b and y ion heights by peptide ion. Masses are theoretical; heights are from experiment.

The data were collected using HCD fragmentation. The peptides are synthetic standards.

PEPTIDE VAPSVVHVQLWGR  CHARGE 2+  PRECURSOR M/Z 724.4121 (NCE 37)
- 171.113 | 8 "b2"
- 175.119 | 29 "y1"
- 232.140 | 8 "y2"
- 418.220 | 8 "y3"
- 448.248 | 26 "y7^2"
- 497.783 | 9 "y8^2"
- 531.304 | 8 "y4"
- 547.317 | 6 "y9^2"
- 590.833 | 10 "y10^2"
- 639.359 | 44 "y11^2"
- 659.362 | 39 "y5"
- 674.878 | 11 "y12^2"
- 758.431 | 62 "y6"
- 895.490 | 100 "y7"
- 994.558 | 64 "y8"
- 1093.626 | 12 "y9"
- 1180.659 | 24 "y10"
- 1277.711 | 32 "y11"

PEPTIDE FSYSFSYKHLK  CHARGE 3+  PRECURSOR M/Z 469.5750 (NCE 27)
- 147.113 | 7 "y1"
- 235.108 | 14 "b2"
- 260.197 | 5 "y2"
- 344.711 | 1 "y5^2"
- 388.227 | 2 "y6^2"
- 397.256 | 7 "y3"
- 398.171 | 1 "b3"
- 461.761 | 10 "y7^2"
- 485.203 | 1 "b4"
- 505.277 | 28 "y8^2"
- 525.351 | 4 "y4"
- 586.809 | 68 "y9^2"
- 630.325 | 100 "y10^2"
- 688.414 | 6 "y5"
- 775.446 | 14 "y6"
- 922.515 | 9 "y7"
- 1009.547 | 15 "y8"

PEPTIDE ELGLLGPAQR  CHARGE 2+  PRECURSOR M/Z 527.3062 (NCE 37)
- 175.119 | 59 "y1"
- 243.134 | 14 "b2"
- 300.155 | 21 "b3"
- 374.215 | 6 "y3"
- 413.239 | 6 "b4"
- 471.267 | 28 "y4"
- 528.289 | 100 "y5"
- 641.373 | 54 "y6"
- 811.478 | 43 "y8"

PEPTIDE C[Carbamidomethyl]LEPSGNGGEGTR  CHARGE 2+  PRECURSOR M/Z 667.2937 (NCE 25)
- 175.119 | 3 "y1"
- 274.122 | 35 "b2"
- 333.188 | 2 "y3"
- 403.165 | 60 "b3"
- 417.689 | 1 "y9^2"
- 466.215 | 16 "y10^2"
- 519.252 | 2 "y5"
- 530.736 | 5 "y11^2"
- 576.274 | 5 "y6"
- 690.317 | 3 "y7"
- 747.338 | 5 "y8"
- 758.314 | 1 "b7"
- 834.370 | 4 "y9"
- 931.423 | 100 "y10"
- 1060.465 | 24 "y11"
- 1173.549 | 1 "y12"

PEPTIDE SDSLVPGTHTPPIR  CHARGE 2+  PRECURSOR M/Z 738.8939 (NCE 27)
- 175.119 | 2 "y1"
- 203.066 | 2 "b2"
- 290.098 | 10 "b3"
- 385.256 | 1 "y3"
- 403.182 | 27 "b4"
- 411.235 | 1 "y7^2"
- 439.746 | 1 "y8^2"
- 482.309 | 11 "y4"
- 488.272 | 52 "y9^2"
- 502.251 | 14 "b5"
- 537.806 | 7 "y10^2"
- 583.356 | 3 "y5"
- 594.348 | 1 "y11^2"
- 599.304 | 1 "b6"
- 637.864 | 6 "y12^2"
- 656.325 | 1 "b7"
- 720.415 | 3 "y6"
- 757.373 | 1 "b8"
- 821.463 | 1 "y7"
- 878.484 | 3 "y8"
- 894.432 | 1 "b9"
- 975.537 | 100 "y9"
- 995.479 | 3 "b10"
- 1074.605 | 6 "y10"
- 1302.669 | 1 "b13"